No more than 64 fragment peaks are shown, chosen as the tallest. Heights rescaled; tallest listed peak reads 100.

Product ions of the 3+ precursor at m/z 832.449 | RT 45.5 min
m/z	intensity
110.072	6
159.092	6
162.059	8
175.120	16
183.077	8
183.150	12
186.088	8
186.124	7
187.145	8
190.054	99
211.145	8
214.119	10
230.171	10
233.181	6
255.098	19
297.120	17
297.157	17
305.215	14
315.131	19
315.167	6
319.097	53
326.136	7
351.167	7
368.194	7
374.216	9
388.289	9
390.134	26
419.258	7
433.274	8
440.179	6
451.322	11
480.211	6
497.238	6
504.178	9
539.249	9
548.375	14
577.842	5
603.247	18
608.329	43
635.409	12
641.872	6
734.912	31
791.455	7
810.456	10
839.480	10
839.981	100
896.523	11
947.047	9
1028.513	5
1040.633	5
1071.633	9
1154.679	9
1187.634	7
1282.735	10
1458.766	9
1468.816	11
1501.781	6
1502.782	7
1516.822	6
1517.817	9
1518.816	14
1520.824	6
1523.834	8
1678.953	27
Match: [Acetyl]-M[Oxidation]EANVTIPIWQNK[TMTpro]PHGAAR [0.99]
Mods: acetylation on the N-terminus, oxidation on M1 and a TMTpro tag on K13 | Chemical formula: C104[13C]7H176N30[15N]2O31S | Theoretical neutral mass: 2494.3076 Da | Cleavages seen: 15 of 18 | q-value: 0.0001 | Protein match: Mitochondrial fission regulator 1-like (Mtfr1l, Q9CWE0) | Taxon: Mus musculus | Precursor neutral mass: 2494.325 Da | Stretches of unproven order: P14-H15, G16-A18
Peak labels:
110.072	6	imm H
159.092	6	imm W
162.059	8	a1
175.120	16	y1
183.077	8	unassigned
183.150	12	int(IP-CO)
186.088	8	int(AN)
186.124	7	int(NV-CO)
187.145	8	unassigned
190.054	99	b1
211.145	8	int(IP)
214.119	10	int(NV)
230.171	10	unassigned
233.181	6	unassigned
255.098	19	b2-CH4SO
297.120	17	int(EAN-H2O)
297.157	17	int(NVT-H2O)
305.215	14	intact tag
315.131	19	int(EAN)
315.167	6	int(NVT)
319.097	53	b2
326.136	7	b3-CH4SO
351.167	7	unassigned
368.194	7	unassigned
374.216	9	y4
388.289	9	unassigned
390.134	26	b3
419.258	7	unassigned
433.274	8	unassigned
440.179	6	b4-CH4SO
451.322	11	unassigned
480.211	6	unassigned
497.238	6	unassigned
504.178	9	b4
539.249	9	b5-CH4SO
548.375	14	unassigned
577.842	5	y8²⁺
603.247	18	b5
608.329	43	y6
635.409	12	unassigned
641.872	6	y9²⁺
734.912	31	y10²⁺
791.455	7	y11²⁺
810.456	10	unassigned
839.480	10	unassigned
839.981	100	y12²⁺
896.523	11	y13²⁺
947.047	9	y14²⁺
1028.513	5	unassigned
1040.633	5	y7
1071.633	9	int(PIWQNK[TMTpro])
1154.679	9	y8
1187.634	7	unassigned
1282.735	10	y9
1458.766	9	unassigned
1468.816	11	y10
1501.781	6	unassigned
1502.782	7	unassigned
1516.822	6	unassigned
1517.817	9	unassigned
1518.816	14	unassigned
1520.824	6	unassigned
1523.834	8	unassigned
1678.953	27	y12

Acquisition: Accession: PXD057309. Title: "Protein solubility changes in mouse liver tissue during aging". Species sampled: Mus musculus. Experimental condition: run type: fraction series; material: liver; fraction: 48. The peptides result from digestion with trypsin. Acquired on Orbitrap Exploris 480 with HCD.